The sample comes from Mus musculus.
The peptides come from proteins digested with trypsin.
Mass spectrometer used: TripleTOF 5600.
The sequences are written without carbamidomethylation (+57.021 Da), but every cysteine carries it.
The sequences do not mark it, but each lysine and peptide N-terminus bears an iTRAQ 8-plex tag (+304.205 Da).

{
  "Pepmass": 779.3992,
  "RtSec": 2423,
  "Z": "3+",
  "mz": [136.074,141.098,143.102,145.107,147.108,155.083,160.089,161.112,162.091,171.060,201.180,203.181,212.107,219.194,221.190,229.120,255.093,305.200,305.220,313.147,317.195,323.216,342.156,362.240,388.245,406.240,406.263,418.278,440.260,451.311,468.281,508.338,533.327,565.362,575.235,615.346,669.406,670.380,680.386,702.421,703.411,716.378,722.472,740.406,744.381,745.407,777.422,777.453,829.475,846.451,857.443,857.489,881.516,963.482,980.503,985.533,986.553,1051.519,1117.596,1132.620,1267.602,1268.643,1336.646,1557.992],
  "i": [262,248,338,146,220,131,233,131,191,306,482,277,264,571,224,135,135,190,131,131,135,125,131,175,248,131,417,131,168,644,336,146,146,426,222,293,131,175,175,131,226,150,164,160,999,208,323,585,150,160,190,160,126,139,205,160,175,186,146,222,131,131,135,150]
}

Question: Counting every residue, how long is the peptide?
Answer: It has 16 residues.

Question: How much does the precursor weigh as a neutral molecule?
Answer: 2335.176 Da, obtained as 3 × (m/z − 1.00728).

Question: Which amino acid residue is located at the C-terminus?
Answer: K, that is, lysine.

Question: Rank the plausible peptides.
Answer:
1) YFEIQFSPGGEPDGGK, 0.99

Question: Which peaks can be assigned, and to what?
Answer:
136.074: Imm-Y
451.311: y1+
468.281: b1+
508.338: y2+
565.362: y3+
615.346: b2+
680.386: y4+
716.378: a3+
744.381: b3+
777.453: y5+
985.533: b5+
1117.596: y9+
1132.620: b6+